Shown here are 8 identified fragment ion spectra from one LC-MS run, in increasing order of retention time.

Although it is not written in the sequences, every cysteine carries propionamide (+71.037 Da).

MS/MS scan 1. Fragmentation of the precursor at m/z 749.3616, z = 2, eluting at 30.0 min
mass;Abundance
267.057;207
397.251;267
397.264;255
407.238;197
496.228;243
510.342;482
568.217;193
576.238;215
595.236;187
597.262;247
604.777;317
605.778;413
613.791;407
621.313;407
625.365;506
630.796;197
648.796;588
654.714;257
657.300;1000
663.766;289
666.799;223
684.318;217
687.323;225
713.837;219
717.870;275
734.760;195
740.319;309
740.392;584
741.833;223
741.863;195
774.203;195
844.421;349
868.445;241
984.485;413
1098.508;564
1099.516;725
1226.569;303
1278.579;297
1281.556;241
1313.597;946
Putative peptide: ALSQDDQDDIHLK
Confidence: 99%
Mods: none
Formula: C62H100N18O25
Explained intensity: 54%
Neutral mass: 1496.709 Da
Ion assignments: 397.251 y3, 510.342 y4, 604.777 y10-H2O²⁺, 613.791 y10²⁺, 625.365 y5, 648.796 y11-NH3²⁺, 657.300 y11²⁺, 713.837 y12²⁺, 740.319 b7-H2O, 740.392 y6, 868.445 y7, 1098.508 y9, 1099.516 y9 13C, 1226.569 y10, 1313.597 y11

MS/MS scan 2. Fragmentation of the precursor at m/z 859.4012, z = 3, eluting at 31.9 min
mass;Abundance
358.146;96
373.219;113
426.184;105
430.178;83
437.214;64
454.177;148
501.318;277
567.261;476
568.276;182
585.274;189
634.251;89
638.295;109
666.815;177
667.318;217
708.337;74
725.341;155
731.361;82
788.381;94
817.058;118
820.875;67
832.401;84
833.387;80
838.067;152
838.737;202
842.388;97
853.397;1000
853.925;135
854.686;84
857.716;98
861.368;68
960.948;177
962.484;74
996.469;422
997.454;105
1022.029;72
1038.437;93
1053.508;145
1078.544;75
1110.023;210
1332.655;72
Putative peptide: EPMNLASQMNKPGM[+15.9949]QESADKPTR
Confidence: 90%
Mods: oxidation on M14
Formula: C104H174N32O38S3
Explained intensity: 64%
Neutral mass: 2575.182 Da
Ion assignments: 358.146 b3, 373.219 y3, 430.178 PGM[+15.9949]Q internal, 454.177 b4-H2O, 501.318 y4, 567.261 b5-H2O, 585.274 b5, 638.295 b6-H2O, 666.815 y12²⁺, 667.318 y12²⁺ 13C, 725.341 b7-H2O, 838.067 p-CH4SO³⁺, 853.397 y15²⁺, 960.948 y17²⁺, 996.469 y18²⁺, 1038.437 b19²⁺, 1110.023 y20²⁺

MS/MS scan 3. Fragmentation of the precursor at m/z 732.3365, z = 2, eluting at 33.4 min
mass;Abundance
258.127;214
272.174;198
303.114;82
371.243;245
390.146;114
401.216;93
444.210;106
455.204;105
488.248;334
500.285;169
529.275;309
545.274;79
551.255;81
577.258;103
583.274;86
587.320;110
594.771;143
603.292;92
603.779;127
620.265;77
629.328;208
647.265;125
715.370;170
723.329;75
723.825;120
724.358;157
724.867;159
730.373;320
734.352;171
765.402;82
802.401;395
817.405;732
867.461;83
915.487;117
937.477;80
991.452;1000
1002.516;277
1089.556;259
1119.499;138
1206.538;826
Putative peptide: AWSQCSTEEVPR
Confidence: 99%
Mods: only the fixed ones
Formula: C61H94N18O22S
Explained intensity: 60%
Neutral mass: 1462.658 Da
Ion assignments: 258.127 b2, 272.174 y2, 303.114 QC internal, 371.243 y3, 390.146 SQC internal, 455.204 b4-H2O, 500.285 y4, 551.255 y9-H2O²⁺, 594.771 y10-H2O²⁺, 603.779 y10²⁺, 629.328 y5, 647.265 b5, 723.329 p-H2O²⁺, 723.825 p-NH3²⁺, 730.373 y6, 817.405 y7, 991.452 y8, 1119.499 y9, 1206.538 y10

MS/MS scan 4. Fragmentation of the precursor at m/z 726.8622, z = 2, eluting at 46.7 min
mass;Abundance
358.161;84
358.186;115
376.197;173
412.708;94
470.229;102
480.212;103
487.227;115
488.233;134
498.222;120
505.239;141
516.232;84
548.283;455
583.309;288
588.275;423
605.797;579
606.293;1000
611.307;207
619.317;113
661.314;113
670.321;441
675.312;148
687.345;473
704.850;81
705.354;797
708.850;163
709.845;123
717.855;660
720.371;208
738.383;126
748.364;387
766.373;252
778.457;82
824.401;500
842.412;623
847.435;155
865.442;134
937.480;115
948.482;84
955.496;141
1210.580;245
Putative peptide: [+42.0106]-LAMYNLSLEGSGR
Confidence: 90%
Mods: acetylation on the N-terminus
Formula: C62H101N17O21S
Explained intensity: 33%
Neutral mass: 1451.710 Da
Ion assignments: 358.186 b3, 376.197 y4, 487.227 y5-H2O, 505.239 y5, 548.283 y10²⁺, 687.345 y7-H2O, 705.354 y7, 717.855 p-H2O²⁺, 748.364 b6, 948.482 b8

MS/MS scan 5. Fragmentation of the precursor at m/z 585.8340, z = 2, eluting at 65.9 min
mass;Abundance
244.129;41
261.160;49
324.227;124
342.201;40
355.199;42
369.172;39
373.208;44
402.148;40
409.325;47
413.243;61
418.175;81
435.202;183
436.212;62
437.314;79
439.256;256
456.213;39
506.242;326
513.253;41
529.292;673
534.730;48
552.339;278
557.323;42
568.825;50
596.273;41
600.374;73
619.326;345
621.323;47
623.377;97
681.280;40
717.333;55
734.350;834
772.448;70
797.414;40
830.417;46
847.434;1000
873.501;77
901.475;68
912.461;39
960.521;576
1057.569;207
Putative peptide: LPLLDIACNK
Confidence: 99%
Mods: only the fixed ones
Formula: C52H91N13O15S
Explained intensity: 84%
Neutral mass: 1169.653 Da
Ion assignments: 244.129 y2-NH3, 261.160 y2, 324.227 b3, 342.201 LLD internal, 413.243 LDIA internal, 418.175 y3-NH3, 435.202 y3, 437.314 b4, 439.256 PLLD internal, 506.242 y4, 529.292 y9²⁺, 552.339 b5, 619.326 y5, 623.377 PLLDIA internal, 717.333 y6-NH3, 734.350 y6, 830.417 y7-NH3, 847.434 y7, 960.521 y8, 1057.569 y9

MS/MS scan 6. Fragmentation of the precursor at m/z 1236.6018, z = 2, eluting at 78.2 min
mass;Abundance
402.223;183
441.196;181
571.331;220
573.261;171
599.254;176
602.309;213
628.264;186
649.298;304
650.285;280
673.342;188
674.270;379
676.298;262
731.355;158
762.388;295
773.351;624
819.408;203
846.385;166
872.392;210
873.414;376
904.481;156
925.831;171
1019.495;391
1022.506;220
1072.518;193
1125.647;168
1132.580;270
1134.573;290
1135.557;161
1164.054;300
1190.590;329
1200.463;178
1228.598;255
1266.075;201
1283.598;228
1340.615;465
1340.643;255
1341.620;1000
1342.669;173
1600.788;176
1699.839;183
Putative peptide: CLAAEDVVFIGPDTHAIQAMGDK
Confidence: 90%
Mods: only the fixed ones
Formula: C107H170N28O35S2
Explained intensity: 31%
Neutral mass: 2471.189 Da
Ion assignments: 649.298 y6, 674.270 b6, 762.388 y7, 773.351 b7, 1019.495 b9, 1132.580 b10, 1283.598 y12, 1340.615 y13, 1600.788 y15, 1699.839 y16

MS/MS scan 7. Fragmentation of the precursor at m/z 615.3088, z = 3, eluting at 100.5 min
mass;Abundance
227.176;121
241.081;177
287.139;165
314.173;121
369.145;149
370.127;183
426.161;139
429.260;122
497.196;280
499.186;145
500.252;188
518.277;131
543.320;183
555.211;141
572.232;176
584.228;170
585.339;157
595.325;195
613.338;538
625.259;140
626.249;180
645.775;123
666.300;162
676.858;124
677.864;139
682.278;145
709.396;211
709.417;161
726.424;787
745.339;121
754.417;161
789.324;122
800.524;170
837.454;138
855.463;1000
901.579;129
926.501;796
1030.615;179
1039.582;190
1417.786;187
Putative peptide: TPMGLLLEALGQEQEAGS
Confidence: 90%
Mods: none
Formula: C78H130N20O29S
Explained intensity: 48%
Neutral mass: 1842.905 Da
Ion assignments: 227.176 LL internal, 314.173 LEA internal, 500.252 b5, 585.339 a6, 595.325 b6-H2O, 613.338 b6, 726.424 b7, 837.454 b8-H2O, 855.463 b8, 926.501 b9, 1039.582 b10

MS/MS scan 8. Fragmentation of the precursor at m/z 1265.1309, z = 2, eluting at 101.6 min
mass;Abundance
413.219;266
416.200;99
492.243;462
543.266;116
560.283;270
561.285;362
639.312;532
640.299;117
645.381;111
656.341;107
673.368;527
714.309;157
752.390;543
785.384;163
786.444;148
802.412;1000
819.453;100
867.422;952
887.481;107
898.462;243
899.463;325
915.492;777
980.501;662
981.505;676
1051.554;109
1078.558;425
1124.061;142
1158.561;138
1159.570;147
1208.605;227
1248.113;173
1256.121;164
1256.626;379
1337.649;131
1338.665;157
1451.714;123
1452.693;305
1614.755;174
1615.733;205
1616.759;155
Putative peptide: VNAQFLELYNEEVLDLFDTTR
Confidence: 99%
Mods: none
Formula: C114H173N27O38
Explained intensity: 76%
Neutral mass: 2528.247 Da
Ion assignments: 413.219 b4, 492.243 y4, 543.266 b5-NH3, 560.283 b5, 639.312 y5, 656.341 b6-NH3, 673.368 b6, 752.390 y6, 785.384 b7-NH3, 802.412 b7, 867.422 y7, 898.462 b8-NH3, 915.492 b8, 980.501 y8, 981.505 y8 13C, 1078.558 b9, 1158.561 y19²⁺, 1208.605 y10, 1256.121 p-H2O²⁺, 1256.626 p-NH3²⁺, 1337.649 y11, 1451.714 y12, 1614.755 y13

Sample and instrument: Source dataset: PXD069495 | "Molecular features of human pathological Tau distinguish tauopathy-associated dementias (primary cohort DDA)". Material from Homo sapiens was analysed. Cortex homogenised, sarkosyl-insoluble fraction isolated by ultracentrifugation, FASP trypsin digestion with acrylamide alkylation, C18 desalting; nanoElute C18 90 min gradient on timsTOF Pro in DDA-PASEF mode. Sample conditions: material: cerebral cortex; clinical group: chronic traumatic encephalopathy; extract: sarkosyl-insoluble fraction. Protease for the digest: trypsin. Note that the instrument was timsTOF Pro.